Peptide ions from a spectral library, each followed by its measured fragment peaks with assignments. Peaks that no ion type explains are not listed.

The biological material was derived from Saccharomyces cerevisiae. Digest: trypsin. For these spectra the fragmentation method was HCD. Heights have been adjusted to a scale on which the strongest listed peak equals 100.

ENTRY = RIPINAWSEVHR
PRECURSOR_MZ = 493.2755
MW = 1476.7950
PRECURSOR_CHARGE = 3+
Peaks
[102.056,10] [immonium E]
[110.072,36] [immonium H]
[159.092,100] [immonium W]
[175.120,47] [y1]
[270.195,27] [b2]
[312.182,10] [y2]
[398.693,10] [y6-17^2]
[411.250,23] [y3]
[480.329,24] [b4]
[540.294,21] [y4]
[594.374,43] [b5]
[627.323,98] [y5]
[637.423,33] [a6]
[665.414,43] [b6]
Confidence: 99%